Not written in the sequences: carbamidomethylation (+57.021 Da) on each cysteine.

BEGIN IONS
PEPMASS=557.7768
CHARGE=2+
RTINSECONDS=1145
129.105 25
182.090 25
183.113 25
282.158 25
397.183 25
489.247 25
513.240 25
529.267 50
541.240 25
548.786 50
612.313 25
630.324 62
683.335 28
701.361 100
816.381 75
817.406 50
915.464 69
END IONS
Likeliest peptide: QAVDATPQER
Match probability: 0.99
Other possibilities: none
Modifications: none
Elemental formula: C45H75N15O18
Monoisotopic mass: 1113.5415 Da
Error: -2.2 ppm
Cleavages seen: 6 of 9
Termini: one end was not made by the enzyme
Order not fixed by the main ion series: Q1-A2, Q8-R10
Peak annotations: [(701.361, "y6"), (816.381, "y7"), (915.464, "y8"), (630.324, "y5"), (529.267, "y4"), (683.335, "b7"), (182.090, "b2-H2O"), (612.313, "y5-H2O")]

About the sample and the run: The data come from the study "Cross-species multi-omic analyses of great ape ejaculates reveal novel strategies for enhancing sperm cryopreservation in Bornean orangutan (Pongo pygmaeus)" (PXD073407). Species in the dataset: Pan troglodytes and Pongo pygmaeus. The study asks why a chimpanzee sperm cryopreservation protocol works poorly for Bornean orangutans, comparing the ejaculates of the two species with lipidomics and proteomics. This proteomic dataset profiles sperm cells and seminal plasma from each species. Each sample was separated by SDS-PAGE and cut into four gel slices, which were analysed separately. Proteolytic enzyme: trypsin. Data acquired on Orbitrap Fusion.